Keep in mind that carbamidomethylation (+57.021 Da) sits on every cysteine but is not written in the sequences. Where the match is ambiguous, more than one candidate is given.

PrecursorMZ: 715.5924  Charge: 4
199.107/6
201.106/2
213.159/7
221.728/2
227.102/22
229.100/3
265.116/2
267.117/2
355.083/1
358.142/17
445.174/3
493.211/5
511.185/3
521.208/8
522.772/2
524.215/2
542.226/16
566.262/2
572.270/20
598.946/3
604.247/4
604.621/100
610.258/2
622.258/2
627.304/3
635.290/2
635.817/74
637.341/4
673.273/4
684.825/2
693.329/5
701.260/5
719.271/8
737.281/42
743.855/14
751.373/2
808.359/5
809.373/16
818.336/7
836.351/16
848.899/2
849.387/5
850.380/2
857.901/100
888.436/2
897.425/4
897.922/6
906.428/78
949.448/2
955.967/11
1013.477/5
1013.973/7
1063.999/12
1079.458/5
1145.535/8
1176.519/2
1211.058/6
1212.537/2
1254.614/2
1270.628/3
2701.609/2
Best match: VIPEMYTDVPPMTDPERHDFSNIR
Probability: 0.99
Not ruled out: none
Modifications: none | Chemical formula: C125H191N33O40S2 | Precursor mass error: +1.3 ppm | Explained intensity: 86% | Bonds covered: 14 of 23 | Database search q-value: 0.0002 | Measured neutral mass: 2858.340 Da | Residues the ladder does not order: V1-I2, P3-E4, M5-Y6, P15-E16, D19-R24
Peaks accounted for: 857.901 is y14++, 604.621 is y15+++, 906.428 is y15++, 635.817 is y10++, 737.281 is int(PEMYTD), 227.102 is int(PE), 572.270 is y14+++, 358.142 is int(PEM), 542.226 is int(PPMTD), 809.373 is y13++, 743.855 is y12++, 1063.999 is y18++, 955.967 is y16++, 521.208 is int(PEMY), 1013.973 is y17++ 13C, 213.159 is b2+, 199.107 is int(PE-CO), 897.922 is y15-NH3++, 1211.058 is y20++, 1013.477 is y17++, 693.329 is y11++, 849.387 is y14-NH3++, 897.425 is y15-H2O++, 445.174 is int(PMTD), 1270.628 is y10+, 511.185 is int(MYTD), 229.100 is int(PM), 627.304 is y10-NH3++, 751.373 is y6+, 888.436 is y7+, 848.899 is y14-H2O++, 201.106 is int(PM-CO), 684.825 is y11-NH3++, 622.258 is int(PEMYT), 522.772 is y8++, 265.116 is int(YT), 635.290 is int(PERHD)

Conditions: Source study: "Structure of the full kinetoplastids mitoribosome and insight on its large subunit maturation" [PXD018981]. Organisms in this study: Leishmania tarentolae and Trypanosoma cruzi cruzi. The sample was digested using trypsin. Tandem mass spectra were obtained on Q Exactive.